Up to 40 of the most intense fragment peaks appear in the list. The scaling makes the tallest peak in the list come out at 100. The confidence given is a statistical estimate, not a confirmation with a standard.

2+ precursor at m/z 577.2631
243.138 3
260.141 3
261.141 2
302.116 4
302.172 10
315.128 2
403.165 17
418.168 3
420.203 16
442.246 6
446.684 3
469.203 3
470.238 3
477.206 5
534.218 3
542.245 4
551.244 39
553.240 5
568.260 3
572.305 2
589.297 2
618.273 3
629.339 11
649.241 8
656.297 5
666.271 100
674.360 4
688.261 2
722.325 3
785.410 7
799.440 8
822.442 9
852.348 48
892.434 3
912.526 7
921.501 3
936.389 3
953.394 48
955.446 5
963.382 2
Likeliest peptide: SLTWDMAC[+71.0371]R (near certain)
Mass error: +5.2 ppm | Intensity explained: 69% | Backbone bonds with an ion: 5 of 8 | Protein match: Elongation factor Tu, mitochondrial (TUFM, P49411) | Taxon: Homo sapiens | Neutral mass: 1152.512 Da
Peak annotations:
302.116: WD internal
302.172: b3
418.168: y6-NH3++
420.203: y3
470.238: b4-H2O
477.206: y7++
534.218: y4-NH3
551.244: y4
568.260: p-H2O++
649.241: y5-NH3
666.271: y5
852.348: y6
953.394: y7

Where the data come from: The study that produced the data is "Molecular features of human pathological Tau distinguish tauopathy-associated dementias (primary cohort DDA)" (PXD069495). Taxonomy: Homo sapiens. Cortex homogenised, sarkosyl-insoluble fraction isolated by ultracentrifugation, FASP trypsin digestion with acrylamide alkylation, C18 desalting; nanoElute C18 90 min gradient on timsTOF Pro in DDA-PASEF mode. Recorded for this sample: material: cerebral cortex; clinical group: chronic traumatic encephalopathy; extract: sarkosyl-insoluble fraction. The peptides come from proteins digested with trypsin. Mass spectrometer: timsTOF Pro.